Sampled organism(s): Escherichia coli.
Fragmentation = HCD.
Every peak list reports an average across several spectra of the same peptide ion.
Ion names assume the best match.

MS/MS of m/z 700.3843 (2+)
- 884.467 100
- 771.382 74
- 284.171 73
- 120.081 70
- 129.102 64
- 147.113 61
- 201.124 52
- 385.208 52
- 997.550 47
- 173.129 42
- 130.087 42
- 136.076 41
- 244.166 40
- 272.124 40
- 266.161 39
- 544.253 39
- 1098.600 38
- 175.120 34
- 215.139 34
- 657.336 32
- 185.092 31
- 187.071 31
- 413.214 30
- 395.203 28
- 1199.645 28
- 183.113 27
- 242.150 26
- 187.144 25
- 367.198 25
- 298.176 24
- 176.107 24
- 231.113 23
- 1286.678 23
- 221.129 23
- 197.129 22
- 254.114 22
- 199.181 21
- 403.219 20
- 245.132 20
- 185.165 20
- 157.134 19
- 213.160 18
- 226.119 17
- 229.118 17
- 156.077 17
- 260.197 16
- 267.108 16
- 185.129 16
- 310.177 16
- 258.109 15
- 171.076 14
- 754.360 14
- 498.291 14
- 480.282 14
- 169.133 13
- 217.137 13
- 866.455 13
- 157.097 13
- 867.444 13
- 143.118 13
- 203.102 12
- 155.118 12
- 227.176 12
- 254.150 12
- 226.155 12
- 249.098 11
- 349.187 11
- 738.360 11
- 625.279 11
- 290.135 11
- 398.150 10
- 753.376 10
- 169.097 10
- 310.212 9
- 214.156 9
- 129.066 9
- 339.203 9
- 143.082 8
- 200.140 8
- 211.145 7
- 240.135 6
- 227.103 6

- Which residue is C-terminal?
  K (lysine).

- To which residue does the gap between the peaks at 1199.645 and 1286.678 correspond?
  Measured gap 87.033 versus residue mass 87.032: a match to serine (S).

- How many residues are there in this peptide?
  The peptide is 12 residues long.

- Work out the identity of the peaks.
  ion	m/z
y7	884.467
y6	771.382
y2	284.171
y1-H2O	129.102
y1	147.113
b2	201.124
b4-H2O	385.208
y8	997.550
a2	173.129
y1-NH3	130.087
internal STT-H2O	272.124
y2-H2O	266.161
y4	544.253
y9	1098.600
internal TL	215.139
y5	657.336
internal TT-H2O	185.092
y3	413.214
y3-H2O	395.203
y10	1199.645
b2-H2O	183.113
internal TL-CO	187.144
y11	1286.678
internal TL-H2O	197.129
internal LL-CO	199.181
b4	403.219
internal LM	245.132
internal EH	267.108
y6-NH3	754.360
b5-H2O	498.291
internal LM-CO	217.137
y7-H2O	866.455
y7-NH3	867.444
internal TT	203.102
internal LL	227.176
internal EH-H2O	249.098
internal STT	290.135
internal MEH	398.150
y6-H2O	753.376

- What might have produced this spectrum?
  ISTTLLNLMEHK
Estimated probability: 99%

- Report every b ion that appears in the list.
  b2 and b4.

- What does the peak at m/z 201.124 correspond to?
  m/z 201.124 is assigned as b2, that is, the first 2 residues (IS), charge 1+.

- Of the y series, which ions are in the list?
  y1, y2, y3, y4, y5, y6, y7, y8, y9, y10 and y11.